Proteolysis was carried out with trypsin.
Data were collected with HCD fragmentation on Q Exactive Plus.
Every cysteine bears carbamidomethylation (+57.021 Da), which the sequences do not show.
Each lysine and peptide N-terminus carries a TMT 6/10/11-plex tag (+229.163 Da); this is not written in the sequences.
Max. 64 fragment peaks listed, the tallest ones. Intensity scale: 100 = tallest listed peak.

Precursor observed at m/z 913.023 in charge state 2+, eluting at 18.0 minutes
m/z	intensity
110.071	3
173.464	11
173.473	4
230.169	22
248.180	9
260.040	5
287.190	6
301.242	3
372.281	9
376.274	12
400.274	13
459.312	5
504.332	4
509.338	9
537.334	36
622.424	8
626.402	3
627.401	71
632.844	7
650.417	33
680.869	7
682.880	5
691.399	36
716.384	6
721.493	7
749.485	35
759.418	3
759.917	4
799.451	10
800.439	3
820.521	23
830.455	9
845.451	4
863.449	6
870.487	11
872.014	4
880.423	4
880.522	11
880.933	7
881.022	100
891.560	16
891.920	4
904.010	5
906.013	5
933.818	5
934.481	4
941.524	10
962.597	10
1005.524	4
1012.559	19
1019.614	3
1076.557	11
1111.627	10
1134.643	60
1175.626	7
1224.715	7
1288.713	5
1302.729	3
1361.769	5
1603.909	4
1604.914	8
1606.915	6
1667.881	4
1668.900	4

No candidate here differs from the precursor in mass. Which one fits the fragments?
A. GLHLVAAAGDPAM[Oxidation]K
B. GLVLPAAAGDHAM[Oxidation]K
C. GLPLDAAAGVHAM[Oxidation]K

Answer: A (GLHLVAAAGDPAM[Oxidation]K). Matched b and y ions by option: 19 for A, 4 for B and 4 for C.

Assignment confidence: 99%
Ions assigned:
376.274	y1 +K
691.399	y4 +PAM[Oxidation]
863.449	y6 +GD
934.481	y7 +A
1005.524	y8 +A
1076.557	y9 +A
1175.626	y10 +V
1288.713	y11 +L
287.190	b1 +G
400.274	b2 +L
537.334	b3 +H
650.417	b4 +L
749.485	b5 +V
820.521	b6 +A
891.560	b7 +A
962.597	b8 +A
1019.614	b9 +G
1134.643	b10 +D
1302.729	b12 +PA
459.312	y2-64
627.401	y4-64
799.451	y6-64
870.487	y7-64
941.524	y8-64
1012.559	y9-64
1111.627	y10-64
1224.715	y11-64
1361.769	y12-64
716.384	b13-18^2
372.281	a2
509.338	a3
622.424	a4
721.493	a5
881.022	parent-64^2
904.010	parent-18^2
110.071	imm H
230.169	tag ion